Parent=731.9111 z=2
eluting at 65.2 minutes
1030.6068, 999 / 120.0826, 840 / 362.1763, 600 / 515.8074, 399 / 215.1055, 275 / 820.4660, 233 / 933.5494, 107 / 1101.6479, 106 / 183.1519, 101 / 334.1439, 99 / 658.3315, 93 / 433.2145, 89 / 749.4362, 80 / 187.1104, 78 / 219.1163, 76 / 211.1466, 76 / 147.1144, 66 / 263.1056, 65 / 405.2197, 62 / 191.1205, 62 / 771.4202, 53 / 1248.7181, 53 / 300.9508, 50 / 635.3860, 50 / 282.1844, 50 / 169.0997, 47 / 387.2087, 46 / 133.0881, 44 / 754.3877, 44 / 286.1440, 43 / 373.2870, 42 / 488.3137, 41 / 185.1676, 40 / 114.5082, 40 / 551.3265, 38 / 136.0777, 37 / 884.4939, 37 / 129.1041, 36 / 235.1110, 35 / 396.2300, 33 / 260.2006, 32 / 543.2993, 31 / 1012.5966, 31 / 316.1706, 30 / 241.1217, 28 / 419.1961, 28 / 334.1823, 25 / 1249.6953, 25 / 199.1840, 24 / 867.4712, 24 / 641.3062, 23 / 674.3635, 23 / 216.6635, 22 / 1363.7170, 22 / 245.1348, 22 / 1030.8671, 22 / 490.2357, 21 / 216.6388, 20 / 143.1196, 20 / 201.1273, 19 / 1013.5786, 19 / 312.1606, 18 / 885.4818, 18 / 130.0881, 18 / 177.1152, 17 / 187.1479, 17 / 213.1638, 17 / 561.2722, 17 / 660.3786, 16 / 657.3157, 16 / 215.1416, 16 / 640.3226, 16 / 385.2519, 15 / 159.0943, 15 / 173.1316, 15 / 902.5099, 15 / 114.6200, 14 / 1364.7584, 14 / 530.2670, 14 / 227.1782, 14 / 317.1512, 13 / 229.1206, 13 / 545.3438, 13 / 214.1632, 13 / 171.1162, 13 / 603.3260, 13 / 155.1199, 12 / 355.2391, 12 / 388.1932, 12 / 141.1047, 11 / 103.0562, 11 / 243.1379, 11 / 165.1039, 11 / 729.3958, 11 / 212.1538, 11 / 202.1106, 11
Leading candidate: VDFAPLANFDLLK (0.99)
Modifications: none
Mass error: +14.3 ppm
Cleavages seen: 11 of 12
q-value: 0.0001
Source protein: Purine nucleoside phosphorylase DeoD-type (deoD, A0AAW8RFZ7)
Order taken from the database: V1-D2
Assigned peaks: 1030.6068 = y9+ | 120.0826 = imm(F) | 362.1763 = b3+ | 515.8074 = y9++ | 215.1055 = b2+ | 820.4660 = y7+ | 933.5494 = y8+ | 1101.6479 = y10+ | 183.1519 = internal PL-CO | 334.1439 = internal DFA | 658.3315 = internal PLANFD | 433.2145 = b4+ | 749.4362 = y6+ | 187.1104 = a2+ | 219.1163 = internal FA | 211.1466 = internal PL | 147.1144 = y1+ | 263.1056 = internal DF | 405.2197 = a4+ | 191.1205 = internal FA-CO | 1248.7181 = y11+ | 635.3860 = y5+ | 282.1844 = internal APL | 169.0997 = internal AP | 373.2870 = y3+ | 488.3137 = y4+ | 551.3265 = y10++ | 129.1041 = y1-H2O+ | 235.1110 = internal DF-CO | 396.2300 = internal PLAN | 260.2006 = y2+ | 543.2993 = internal PLANF | 1012.5966 = y9-H2O+ | 316.1706 = internal FAP | 334.1823 = a3+ | 199.1840 = internal LL-CO | 490.2357 = internal NFDL | 201.1273 = internal DL-CO | 1013.5786 = y9-NH3+ | 130.0881 = y1-NH3+ | 530.2670 = b5+ | 227.1782 = internal LL | 229.1206 = internal DL | 141.1047 = internal AP-CO

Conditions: Recorded for this sample: material: bacterial cells; medium: meat simulation medium; time: exponential growth phase. Proteolytic enzyme: trypsin. The fragmentation method was HCD, and the measurements were made on Q Exactive HF-X.